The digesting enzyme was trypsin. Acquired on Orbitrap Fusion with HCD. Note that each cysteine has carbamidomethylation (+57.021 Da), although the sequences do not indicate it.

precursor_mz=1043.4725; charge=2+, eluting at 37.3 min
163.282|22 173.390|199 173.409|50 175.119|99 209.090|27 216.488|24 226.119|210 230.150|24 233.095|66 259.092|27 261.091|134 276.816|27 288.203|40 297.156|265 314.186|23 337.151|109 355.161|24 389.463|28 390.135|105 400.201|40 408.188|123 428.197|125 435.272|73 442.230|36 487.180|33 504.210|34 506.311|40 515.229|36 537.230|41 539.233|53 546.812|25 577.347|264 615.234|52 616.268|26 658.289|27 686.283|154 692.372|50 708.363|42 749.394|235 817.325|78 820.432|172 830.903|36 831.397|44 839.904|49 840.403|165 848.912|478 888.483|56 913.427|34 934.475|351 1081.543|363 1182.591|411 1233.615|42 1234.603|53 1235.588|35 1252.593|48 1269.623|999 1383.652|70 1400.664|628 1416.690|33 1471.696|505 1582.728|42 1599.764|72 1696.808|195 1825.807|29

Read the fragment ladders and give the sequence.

Given a precursor m/z of 1043.4725 and a charge of 2+, the neutral mass equals 2084.930 Da.

y ions in order from the C-terminus, measured from water plus a proton (19.018):
y1 175.119: +156.101 = R
y2 288.203: +113.084 = L/I
y3 435.272: +147.069 = F
y4 506.311: +71.039 = A
y5 577.347: +71.036 = A
y6 692.372: +115.025 = D
y7 749.394: +57.022 = G
y8 820.432: +71.038 = A
y9 934.475: +114.043 = N
y10 1081.543: +147.068 = F
y11 1182.591: +101.048 = T
y12 1269.623: +87.032 = S
y13 1400.664: +131.041 = M
y14 1471.696: +71.032 = A
y15 1599.764: +128.068 = Q
y16 1696.808: +97.044 = P
Subtracting the last y ion from MH+: 389.13 = an unread stretch

b ladder (N-terminus first), start = proton (1.007):
b2 261.091: +260.084 = possibly E + M (order not shown)
b3 390.135: +129.044 = E
b4 487.180: +97.045 = P
b6 686.283: +199.103 = possibly A + Q (order not shown)
b7 817.325: +131.042 = M

What the steps support is [gap 260.084]EPQAMSTFNAGDAAFLR; they leave the rest open. L = Leu or Ile.

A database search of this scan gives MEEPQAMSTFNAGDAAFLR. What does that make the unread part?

260.084 = ME (calculated 260.083)
Peptide mass: 2084.930 Da (calculated).

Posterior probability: 0.99
Marked peaks:
175.119 y1
288.203 y2
435.272 y3
506.311 y4
577.347 y5
692.372 y6
749.394 y7
820.432 y8
934.475 y9
1081.543 y10
1182.591 y11
1269.623 y12
1400.664 y13
1471.696 y14
1599.764 y15
1696.808 y16
848.912 y16(2+)
913.427 y17(2+)
261.091 b2
390.135 b3
487.180 b4
686.283 b6
817.325 b7
1252.593 y12-NH3
1383.652 y13-NH3
1582.728 y15-NH3
839.904 y16-H2O(2+)
840.403 y16-NH3(2+)
233.095 a2
658.289 a6
226.119 internal-PQ
259.092 internal-EE
297.156 internal-PQA
337.151 internal-EPQ-H2O
355.161 internal-EPQ
428.197 internal-PQAM
515.229 internal-PQAMS